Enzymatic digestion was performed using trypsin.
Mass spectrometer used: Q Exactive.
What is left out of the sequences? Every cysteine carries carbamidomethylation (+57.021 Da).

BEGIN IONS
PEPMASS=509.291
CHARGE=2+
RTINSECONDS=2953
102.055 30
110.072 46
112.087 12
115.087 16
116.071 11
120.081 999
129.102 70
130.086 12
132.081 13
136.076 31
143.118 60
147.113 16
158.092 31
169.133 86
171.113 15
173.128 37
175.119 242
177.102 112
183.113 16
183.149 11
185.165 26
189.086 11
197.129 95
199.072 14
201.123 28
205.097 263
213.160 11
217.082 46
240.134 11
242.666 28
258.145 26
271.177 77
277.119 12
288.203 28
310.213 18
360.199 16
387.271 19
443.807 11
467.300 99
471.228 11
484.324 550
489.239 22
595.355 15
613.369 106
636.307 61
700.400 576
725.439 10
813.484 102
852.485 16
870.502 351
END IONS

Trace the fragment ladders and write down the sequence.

The precursor sits at m/z 509.291 with charge 2+, so the neutral mass is 1016.567 Da.

Series: y; read from: C-terminus; start: water plus a proton (19.018):
y1 175.119: +156.101 = R
y2 288.203: +113.084 = L/I
y3 387.271: +99.068 = V
y4 484.324: +97.053 = P
y5 613.369: +129.045 = E
y6 700.400: +87.031 = S
y7 813.484: +113.084 = L/I
y8 870.502: +57.018 = G
Mass difference, last y ion to MH+: 147.07 = F

The peptide that matches is FGLSEPVIR, with a calculated mass of 1016.565 Da. These steps cannot tell L from I.

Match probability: 0.99
Peak annotations: 175.119 = y1; 288.203 = y2; 387.271 = y3; 484.324 = y4; 242.666 = y4++; 613.369 = y5; 700.400 = y6; 813.484 = y7; 870.502 = y8; 205.097 = b2; 158.092 = y1-NH3; 271.177 = y2-NH3; 467.300 = y4-NH3; 595.355 = y5-H2O; 177.102 = a2; 143.118 = internal GL-CO; 169.133 = internal PV-CO; 171.113 = internal GL; 173.128 = internal LS-CO; 183.113 = internal LS-H2O; 185.165 = internal VI-CO; 189.086 = internal SE-CO; 197.129 = internal PV; 199.072 = internal SE-H2O; 201.123 = internal LS; 213.160 = internal VI; 217.082 = internal SE; 240.134 = internal GLS-H2O; 258.145 = internal GLS; 310.213 = internal PVI; 102.055 = immonium E; 112.087 = immonium R-NH3; 120.081 = immonium F